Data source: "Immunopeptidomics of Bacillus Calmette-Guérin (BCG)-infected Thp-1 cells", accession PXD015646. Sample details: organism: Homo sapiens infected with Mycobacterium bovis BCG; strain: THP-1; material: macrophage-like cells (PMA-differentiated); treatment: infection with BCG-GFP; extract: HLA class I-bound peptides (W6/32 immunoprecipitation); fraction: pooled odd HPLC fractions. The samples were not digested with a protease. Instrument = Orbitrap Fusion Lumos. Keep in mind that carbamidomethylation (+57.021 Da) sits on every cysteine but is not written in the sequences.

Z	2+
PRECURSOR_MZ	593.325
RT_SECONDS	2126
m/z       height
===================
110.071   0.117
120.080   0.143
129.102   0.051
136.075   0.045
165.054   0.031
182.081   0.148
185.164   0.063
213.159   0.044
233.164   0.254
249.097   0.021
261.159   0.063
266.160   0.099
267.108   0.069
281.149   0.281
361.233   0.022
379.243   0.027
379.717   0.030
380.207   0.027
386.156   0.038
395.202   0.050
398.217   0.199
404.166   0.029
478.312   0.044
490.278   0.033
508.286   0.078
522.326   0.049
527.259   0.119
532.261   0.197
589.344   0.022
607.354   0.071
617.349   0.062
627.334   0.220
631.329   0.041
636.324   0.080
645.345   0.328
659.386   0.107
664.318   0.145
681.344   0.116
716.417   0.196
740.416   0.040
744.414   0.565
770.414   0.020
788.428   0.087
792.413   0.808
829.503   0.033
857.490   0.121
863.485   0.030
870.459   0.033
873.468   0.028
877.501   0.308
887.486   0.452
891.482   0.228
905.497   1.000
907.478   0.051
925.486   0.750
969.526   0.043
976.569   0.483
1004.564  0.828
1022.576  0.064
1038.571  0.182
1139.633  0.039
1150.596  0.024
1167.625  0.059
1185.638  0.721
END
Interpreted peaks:
- 182.081: y1
- 281.149: y2
- 522.326: y4
- 659.386: y5
- 788.428: y6
- 925.486: y7
- 1038.571: y8
- 261.159: b2
- 398.217: b3
- 527.259: b4
- 664.318: b5
- 792.413: b6
- 905.497: b7
- 1004.564: b8
- 770.414: y6-H2O
- 907.478: y7-H2O
- 380.207: b3-H2O
- 887.486: b7-H2O
- 233.164: a2
- 636.324: a5
- 877.501: a7
- 976.569: a8
- 1185.638: precursor
- 185.164: internal IV-CO
- 213.159: internal IV
- 249.097: internal HE-H2O
- 266.160: internal HK
- 267.108: internal HE
- 379.243: internal HKI
- 386.156: internal HEH-H2O
- 395.202: internal EHK
- 404.166: internal HEH
- 478.312: internal HKIV
- 508.286: internal EHKI
- 532.261: internal HEHK
- 110.071: imm H
- 120.080: imm F
- 136.075: imm Y
Ranking:
1) FLHEHKIVY (0.99)
PTMs: none
Elemental formula: C58H84N14O13
Explained intensity: 76%
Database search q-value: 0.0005
From protein: Serine/threonine-protein kinase N1 (PKN1, Q16512)
Precursor neutral mass: 1184.635 Da
Residues the ladder does not order: none